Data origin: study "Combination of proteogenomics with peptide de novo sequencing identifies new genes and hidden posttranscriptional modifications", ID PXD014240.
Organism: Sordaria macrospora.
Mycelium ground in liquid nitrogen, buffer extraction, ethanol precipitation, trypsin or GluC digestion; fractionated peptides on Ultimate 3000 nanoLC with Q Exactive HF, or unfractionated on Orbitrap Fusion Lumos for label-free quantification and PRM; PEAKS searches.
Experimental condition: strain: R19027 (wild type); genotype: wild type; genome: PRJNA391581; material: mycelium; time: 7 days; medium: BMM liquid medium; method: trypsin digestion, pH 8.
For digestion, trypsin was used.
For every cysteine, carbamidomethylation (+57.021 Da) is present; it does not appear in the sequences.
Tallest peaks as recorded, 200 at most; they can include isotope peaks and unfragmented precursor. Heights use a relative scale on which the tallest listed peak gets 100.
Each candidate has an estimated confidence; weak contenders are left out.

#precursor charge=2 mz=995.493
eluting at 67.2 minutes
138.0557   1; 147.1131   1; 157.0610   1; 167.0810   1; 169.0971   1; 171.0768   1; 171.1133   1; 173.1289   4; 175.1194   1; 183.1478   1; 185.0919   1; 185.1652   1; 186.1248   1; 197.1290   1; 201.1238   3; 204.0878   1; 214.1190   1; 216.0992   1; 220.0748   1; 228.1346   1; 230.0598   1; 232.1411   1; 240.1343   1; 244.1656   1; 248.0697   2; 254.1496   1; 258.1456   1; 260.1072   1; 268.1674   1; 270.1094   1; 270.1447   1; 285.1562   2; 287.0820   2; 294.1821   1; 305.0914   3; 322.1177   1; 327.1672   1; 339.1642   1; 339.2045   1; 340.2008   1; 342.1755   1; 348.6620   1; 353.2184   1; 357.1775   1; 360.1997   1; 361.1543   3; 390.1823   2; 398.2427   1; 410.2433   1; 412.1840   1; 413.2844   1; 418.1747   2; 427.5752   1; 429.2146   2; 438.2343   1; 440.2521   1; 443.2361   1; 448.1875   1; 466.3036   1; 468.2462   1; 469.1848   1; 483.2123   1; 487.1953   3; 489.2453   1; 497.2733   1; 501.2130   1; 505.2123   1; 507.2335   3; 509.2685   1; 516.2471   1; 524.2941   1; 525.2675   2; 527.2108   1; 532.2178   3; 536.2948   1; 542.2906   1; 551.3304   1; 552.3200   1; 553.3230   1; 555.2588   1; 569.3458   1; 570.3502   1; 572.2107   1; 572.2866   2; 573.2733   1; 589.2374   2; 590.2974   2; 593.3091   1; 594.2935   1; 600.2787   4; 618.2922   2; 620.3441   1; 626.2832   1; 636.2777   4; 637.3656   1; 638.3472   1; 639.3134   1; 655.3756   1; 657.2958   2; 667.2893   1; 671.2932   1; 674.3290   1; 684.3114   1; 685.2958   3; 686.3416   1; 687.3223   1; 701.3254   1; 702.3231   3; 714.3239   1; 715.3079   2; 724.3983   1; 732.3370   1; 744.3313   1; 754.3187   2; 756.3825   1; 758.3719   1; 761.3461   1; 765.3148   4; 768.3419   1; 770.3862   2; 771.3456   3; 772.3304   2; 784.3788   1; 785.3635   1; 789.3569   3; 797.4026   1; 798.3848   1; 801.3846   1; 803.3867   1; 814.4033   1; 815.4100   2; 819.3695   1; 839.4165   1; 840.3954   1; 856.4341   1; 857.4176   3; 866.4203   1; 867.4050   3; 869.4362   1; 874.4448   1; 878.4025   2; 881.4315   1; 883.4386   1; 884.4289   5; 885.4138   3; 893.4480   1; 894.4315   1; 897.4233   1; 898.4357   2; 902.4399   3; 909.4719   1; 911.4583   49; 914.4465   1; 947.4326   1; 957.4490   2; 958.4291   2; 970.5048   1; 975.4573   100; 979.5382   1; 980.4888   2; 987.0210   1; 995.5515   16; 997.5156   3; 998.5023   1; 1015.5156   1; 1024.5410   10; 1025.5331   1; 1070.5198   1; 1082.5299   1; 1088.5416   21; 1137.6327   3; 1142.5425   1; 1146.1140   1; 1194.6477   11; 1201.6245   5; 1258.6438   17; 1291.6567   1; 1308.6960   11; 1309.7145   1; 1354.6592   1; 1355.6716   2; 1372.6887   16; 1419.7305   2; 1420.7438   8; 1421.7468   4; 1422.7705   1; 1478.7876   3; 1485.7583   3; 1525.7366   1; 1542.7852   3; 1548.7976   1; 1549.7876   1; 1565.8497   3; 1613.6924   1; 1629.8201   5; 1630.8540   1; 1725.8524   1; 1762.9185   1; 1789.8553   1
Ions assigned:
975.4573 y8
911.4583 y8-CH4SO
1088.5416 y9
1258.6438 y11
1372.6887 y12
1308.6960 y12-CH4SO
1194.6477 y11-CH4SO
1024.5410 y9-CH4SO
1201.6245 y10
884.4289 b9-H2O
1629.8201 y15
765.3148 y6
173.1289 a2
636.2777 y5
600.2787 b6-H2O
305.0914 internal CSG
902.4399 b9
487.1953 b5-H2O
789.3569 b8
1542.7852 y14
997.5156 b10-H2O
361.1543 b3
1485.7583 y13
1137.6327 y10-CH4SO
201.1238 b2
771.3456 b8-H2O
507.2335 y4
1478.7876 y14-CH4SO
885.4138 b9-NH3
772.3304 b8-NH3
957.4490 y8-H2O
418.1747 internal CSGL
1355.6716 y12-NH3
248.0697 internal CS
590.2974 a6
618.2922 b6
958.4291 y8-NH3
815.4100 y15++
715.3079 b7-NH3
878.4025 y7
287.0820 internal CSG-H2O
285.1562 internal GLN
360.1997 y3
1015.5156 b10
232.1411 y2
998.5023 b10-NH3
732.3370 b7
448.1875 b4
175.1194 y1
714.3239 b7-H2O
701.3254 y6-CH4SO
874.4448 a9
1725.8524 y16-CH4SO
505.2123 b5
1070.5198 y9-H2O
220.0748 internal CS-CO
228.1346 internal LN
240.1343 internal SGL-H2O
342.1755 internal GLNG
1789.8553 y16
258.1456 internal SGL
443.2361 y4-CH4SO
814.4033 y7-CH4SO
260.1072 internal VC
398.2427 internal LNGL
171.1133 internal GL
230.0598 internal CS-H2O
Sequences that fit:
  TVCSGLNGLIPLEEM(+15.99)QGR	0.99
Molecular formula: C82H140N24O29S2
Bond coverage: 16 of 17
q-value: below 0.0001
From protein: tRNA-binding domain-containing protein (SMACR_01042, A0A8S8ZTN3)
Location: 267-284
Species: Sordaria macrospora
Observed mass: 1988.971 Da
Residues the ladder does not order: T1-V2